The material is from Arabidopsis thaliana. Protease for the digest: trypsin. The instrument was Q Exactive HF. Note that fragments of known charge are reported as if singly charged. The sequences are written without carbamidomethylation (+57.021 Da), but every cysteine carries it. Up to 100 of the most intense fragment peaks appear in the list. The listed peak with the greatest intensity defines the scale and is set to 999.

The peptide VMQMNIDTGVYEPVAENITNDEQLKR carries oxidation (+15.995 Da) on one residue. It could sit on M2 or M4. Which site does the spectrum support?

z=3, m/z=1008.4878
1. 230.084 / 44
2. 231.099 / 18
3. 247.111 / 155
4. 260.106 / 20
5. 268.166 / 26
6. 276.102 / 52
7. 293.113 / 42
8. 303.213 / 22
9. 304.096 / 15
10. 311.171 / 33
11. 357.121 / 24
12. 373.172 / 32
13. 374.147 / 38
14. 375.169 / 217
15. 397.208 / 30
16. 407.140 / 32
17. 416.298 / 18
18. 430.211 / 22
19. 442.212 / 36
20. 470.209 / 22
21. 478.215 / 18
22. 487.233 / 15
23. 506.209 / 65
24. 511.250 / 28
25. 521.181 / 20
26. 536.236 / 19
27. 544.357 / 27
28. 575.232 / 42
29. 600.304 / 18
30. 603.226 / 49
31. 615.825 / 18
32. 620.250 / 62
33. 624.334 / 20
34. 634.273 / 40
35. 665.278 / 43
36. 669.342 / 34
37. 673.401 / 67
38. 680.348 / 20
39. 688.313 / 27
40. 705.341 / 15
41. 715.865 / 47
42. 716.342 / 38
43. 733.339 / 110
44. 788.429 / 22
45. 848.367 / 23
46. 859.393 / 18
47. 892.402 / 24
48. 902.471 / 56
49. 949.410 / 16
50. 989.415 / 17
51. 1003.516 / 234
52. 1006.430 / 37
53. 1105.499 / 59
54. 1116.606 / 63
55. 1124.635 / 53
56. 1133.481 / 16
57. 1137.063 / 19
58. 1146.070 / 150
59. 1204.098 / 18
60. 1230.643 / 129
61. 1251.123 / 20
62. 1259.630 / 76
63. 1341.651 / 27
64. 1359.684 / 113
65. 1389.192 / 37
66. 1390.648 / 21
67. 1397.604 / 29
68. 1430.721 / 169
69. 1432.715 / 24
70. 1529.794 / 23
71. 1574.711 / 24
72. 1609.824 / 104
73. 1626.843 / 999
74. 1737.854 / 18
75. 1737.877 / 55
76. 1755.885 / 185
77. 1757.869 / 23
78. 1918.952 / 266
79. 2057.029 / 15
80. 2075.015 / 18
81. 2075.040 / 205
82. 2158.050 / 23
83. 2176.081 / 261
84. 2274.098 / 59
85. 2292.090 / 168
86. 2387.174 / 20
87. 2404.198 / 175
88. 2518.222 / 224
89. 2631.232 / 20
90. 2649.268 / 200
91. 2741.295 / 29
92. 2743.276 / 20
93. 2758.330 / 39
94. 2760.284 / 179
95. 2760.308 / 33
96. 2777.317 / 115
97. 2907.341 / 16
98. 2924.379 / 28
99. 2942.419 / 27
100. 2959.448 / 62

What is seen for b2 at 247.111, b3 at 375.169 and y23 at 2649.268 fits M2 and does not fit M4. The modification is assigned to M2: VM[Oxidation]QMNIDTGVYEPVAENITNDEQLKR.

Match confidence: 99%
Matched peaks: b2 at 247.111, int QM at 260.106, int PVA at 268.166, int M[Oxidation]Q at 276.102, int YE at 293.113, y2 at 303.213, b3-CH4SO at 311.171, int DTGV at 373.172, int QMN at 374.147, b3 at 375.169, int EPVA at 397.208, int M[Oxidation]QM at 407.140, y3 at 416.298, b4-CH4SO at 442.212, a4 at 478.215, int QMNI at 487.233, b4 at 506.209, int PVAEN at 511.250, int M[Oxidation]QMN at 521.181, y4 at 544.357, b5-NH3 at 603.226, y10++ at 615.825, b5 at 620.250, int PVAENI at 624.334, b6-CH4SO at 669.342, y5 at 673.401, y11++ at 680.348, a6 at 705.341, y12++ at 715.865, b6 at 733.339, y6 at 788.429, b7 at 848.367, y7 at 902.471, b8 at 949.410, b9-NH3 at 989.415, y8 at 1003.516, b9 at 1006.430, b10 at 1105.499, y9 at 1116.606, y20-H2O++ at 1137.063, y20++ at 1146.070, y10 at 1230.643, y22-NH3++ at 1251.123, y22++ at 1259.630, y11 at 1359.684, b12 at 1397.604, y12 at 1430.721, y13 at 1529.794, y14-NH3 at 1609.824, y14 at 1626.843, y15-H2O at 1737.877, y15 at 1755.885, y16 at 1918.952, y18-H2O at 2057.029, y18 at 2075.040, y19 at 2176.081, y20-NH3 at 2274.098, y21-NH3 at 2387.174, y21 at 2404.198, y22 at 2518.222, y23 at 2649.268, y24-NH3 at 2760.308, y24 at 2777.317, y25-NH3 at 2907.341, y25 at 2924.379